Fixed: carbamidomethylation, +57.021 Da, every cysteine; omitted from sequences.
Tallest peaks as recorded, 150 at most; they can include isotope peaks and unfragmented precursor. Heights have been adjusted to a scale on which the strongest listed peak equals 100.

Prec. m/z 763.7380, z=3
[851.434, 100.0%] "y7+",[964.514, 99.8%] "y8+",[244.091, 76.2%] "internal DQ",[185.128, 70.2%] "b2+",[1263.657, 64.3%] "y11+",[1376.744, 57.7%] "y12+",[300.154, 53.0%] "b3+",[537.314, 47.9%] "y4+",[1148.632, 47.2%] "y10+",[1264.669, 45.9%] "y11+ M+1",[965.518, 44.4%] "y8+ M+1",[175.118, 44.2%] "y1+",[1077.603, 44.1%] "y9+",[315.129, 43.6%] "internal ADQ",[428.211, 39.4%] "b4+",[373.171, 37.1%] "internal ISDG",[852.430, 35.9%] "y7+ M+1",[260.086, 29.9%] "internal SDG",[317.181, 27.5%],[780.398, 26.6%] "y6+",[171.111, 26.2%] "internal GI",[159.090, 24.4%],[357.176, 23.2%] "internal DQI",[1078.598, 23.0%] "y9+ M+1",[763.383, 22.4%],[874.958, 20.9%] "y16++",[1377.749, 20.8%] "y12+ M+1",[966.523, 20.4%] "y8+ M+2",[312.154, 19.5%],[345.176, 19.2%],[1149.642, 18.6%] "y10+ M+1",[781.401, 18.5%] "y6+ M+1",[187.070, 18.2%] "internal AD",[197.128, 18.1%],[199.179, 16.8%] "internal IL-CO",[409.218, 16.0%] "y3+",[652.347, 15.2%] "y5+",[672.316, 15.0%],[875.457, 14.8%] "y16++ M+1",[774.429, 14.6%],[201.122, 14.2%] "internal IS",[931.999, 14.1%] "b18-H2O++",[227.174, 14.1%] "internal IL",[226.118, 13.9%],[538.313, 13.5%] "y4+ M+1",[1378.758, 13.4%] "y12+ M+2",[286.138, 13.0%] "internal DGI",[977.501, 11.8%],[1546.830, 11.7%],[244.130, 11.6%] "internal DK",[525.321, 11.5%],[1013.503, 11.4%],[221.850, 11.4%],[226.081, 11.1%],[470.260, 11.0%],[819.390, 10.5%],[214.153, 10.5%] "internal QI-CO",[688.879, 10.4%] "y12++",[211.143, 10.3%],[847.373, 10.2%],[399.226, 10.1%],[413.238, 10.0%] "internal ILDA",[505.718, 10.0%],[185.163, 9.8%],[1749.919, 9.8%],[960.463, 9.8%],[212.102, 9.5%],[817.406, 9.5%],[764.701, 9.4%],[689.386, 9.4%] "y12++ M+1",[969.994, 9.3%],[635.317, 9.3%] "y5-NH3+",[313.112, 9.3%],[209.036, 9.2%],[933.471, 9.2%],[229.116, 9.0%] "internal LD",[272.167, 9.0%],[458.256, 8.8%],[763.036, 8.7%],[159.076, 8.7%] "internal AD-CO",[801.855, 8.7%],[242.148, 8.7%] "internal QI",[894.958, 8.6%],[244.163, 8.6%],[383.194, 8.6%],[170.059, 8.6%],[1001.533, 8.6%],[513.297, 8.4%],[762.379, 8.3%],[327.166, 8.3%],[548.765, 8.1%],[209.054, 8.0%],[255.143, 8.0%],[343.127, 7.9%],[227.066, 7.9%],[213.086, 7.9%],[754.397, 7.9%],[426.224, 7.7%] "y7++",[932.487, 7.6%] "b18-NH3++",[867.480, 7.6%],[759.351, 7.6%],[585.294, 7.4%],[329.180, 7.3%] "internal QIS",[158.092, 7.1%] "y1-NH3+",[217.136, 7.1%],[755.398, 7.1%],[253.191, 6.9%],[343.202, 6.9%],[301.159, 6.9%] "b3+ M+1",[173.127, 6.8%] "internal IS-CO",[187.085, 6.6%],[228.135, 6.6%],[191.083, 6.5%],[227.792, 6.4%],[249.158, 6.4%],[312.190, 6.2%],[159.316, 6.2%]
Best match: IADQISDGILDAIIAQDKFSR [firm, 99%]
Calculated monoisotopic mass: 2288.2012 Da | Mass error: -4.0 ppm | Matched intensity: 69% | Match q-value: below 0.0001 | From protein: S-adenosylmethionine synthase (metK, A0A0K2G880) | Organism: Nitrospira moscoviensis | Precursor neutral mass: 2288.192 Da

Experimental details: Sample: Nitrospira moscoviensis. Conditions of this sample: run type: fraction series; strain: M-1; genome: NZ_CP011801.1; material: cells; medium: NOB mineral salts medium with nitrite; setting: membrane bioreactor, steady state; extract: soluble protein fraction, high pH reversed-phase fractionated; fraction: high pH fraction 6. The sample was digested using trypsin. The mass spectrometer used for acquisition was Q Exactive.